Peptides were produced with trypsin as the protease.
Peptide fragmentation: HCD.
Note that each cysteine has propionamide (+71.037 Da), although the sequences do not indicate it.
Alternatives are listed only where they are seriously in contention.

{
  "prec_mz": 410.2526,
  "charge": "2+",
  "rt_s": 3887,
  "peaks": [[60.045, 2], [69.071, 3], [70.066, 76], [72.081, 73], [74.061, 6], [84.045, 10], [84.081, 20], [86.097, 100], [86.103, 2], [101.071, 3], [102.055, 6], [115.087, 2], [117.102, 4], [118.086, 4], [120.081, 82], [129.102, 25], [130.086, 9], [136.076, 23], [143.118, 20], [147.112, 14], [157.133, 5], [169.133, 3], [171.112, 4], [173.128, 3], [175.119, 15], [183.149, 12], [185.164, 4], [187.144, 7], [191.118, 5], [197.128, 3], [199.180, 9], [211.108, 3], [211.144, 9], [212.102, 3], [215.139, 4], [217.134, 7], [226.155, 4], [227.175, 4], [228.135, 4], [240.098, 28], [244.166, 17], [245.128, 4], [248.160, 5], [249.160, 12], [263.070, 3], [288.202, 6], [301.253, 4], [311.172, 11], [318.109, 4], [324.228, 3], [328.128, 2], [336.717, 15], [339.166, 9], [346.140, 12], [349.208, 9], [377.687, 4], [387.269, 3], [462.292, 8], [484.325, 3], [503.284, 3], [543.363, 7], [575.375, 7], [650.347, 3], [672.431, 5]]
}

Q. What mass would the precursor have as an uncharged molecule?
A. Result 818.491 Da; calc: (m/z − 1.00728) × 2.

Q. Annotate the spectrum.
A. 147.112: y1, 248.160: y2, 349.208: y3, 462.292: y4, 575.375: y5, 672.431: y6, 336.717: y6++, 245.128: b2, 129.102: y1-H2O, 130.086: y1-NH3, 217.134: a2, 183.149: int. PL-CO, 187.144: int. LT-CO, 197.128: int. LT-H2O, 199.180: int. LL-CO, 211.144: int. PL, 215.139: int. LT, 227.175: int. LL, 324.228: int. PLL, 70.066: imm(P), 74.061: imm(T), 84.081: imm(K-NH3), 86.097: imm(L/I), 120.081: imm(F)

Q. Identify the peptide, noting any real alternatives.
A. {"FPLLTTK": "99%"}

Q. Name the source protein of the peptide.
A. Bifunctional dihydrofolate reductase-thymidylate synthase (PANT1444_LOCUS18158, A0A7S0NCI7, Phaeocystis antarctica), residues 276 to 282.

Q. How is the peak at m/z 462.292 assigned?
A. That peak, m/z 462.292, is y4: the last 4 residues (LTTK), charge 1+.